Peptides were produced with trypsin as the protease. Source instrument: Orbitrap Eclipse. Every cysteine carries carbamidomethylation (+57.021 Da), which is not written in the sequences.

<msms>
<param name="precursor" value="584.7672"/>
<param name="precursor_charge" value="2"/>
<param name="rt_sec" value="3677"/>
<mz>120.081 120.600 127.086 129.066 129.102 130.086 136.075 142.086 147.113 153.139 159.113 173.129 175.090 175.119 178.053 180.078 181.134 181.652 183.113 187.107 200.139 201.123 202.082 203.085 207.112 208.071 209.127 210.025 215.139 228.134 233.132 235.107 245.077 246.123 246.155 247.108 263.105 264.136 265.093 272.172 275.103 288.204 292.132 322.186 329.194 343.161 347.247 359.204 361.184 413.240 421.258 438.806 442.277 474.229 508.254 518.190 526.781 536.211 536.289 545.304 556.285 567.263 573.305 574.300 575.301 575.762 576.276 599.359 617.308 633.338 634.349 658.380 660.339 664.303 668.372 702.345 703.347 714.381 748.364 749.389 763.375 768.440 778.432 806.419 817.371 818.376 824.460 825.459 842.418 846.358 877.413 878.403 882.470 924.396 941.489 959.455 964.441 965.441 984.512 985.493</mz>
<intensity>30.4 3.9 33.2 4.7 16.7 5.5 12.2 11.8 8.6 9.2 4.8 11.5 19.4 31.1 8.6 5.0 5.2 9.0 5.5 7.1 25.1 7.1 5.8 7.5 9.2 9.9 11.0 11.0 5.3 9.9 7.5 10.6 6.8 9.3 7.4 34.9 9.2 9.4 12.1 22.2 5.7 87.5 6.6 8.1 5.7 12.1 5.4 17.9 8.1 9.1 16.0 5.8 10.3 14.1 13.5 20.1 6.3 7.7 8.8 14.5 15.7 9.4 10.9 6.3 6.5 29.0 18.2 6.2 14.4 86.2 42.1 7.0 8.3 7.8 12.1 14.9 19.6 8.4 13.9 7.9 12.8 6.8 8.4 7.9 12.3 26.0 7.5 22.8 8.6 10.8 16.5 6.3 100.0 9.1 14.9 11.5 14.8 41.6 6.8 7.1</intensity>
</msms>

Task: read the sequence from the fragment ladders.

Precursor record: m/z 584.7672 | charge 2+ | neutral mass 1167.520 Da.

y ladder, read from the C-terminal end, beginning with water plus a proton (19.018):
y1 175.119: +156.101 = R
y2 322.186: +147.067 = F
y3 421.258: +99.072 = V
y4 536.289: +115.031 = D
y5 633.338: +97.049 = P
y6 748.364: +115.026 = D
y7 877.413: +129.049 = E
Last y ion to whole peptide (MH+): 291.11 = a gap that may be Q + Y (this step gives no order)

Reading, N- to C-terminus: [gap 291.11]EDPDVFR (unresolved stretches are given as masses).

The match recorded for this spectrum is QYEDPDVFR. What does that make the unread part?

QY weighs 291.122, for the gap of 291.11.
Its calculated mass is 1167.520 Da, and the precursor gives 1167.520.

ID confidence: high
Peak assignments:
imm. F 120.081
imm. Y 136.075
y1 175.119
a2 264.136
b2-NH3 275.103
b2 292.132
y2 322.186
y3 421.258
b4-H2O 518.190
y4 536.289
p-H2O++ 575.762
y5 633.338
y6 748.364
y7 877.413
Likely co-fragmented peptide: AMFDEVDSPR, charge 2, m/z 583.76; its peaks: b2 203.085, y2 272.172, y3 359.204, y4 474.229, y5 573.305, y6 702.345, y7 817.371, y8 964.441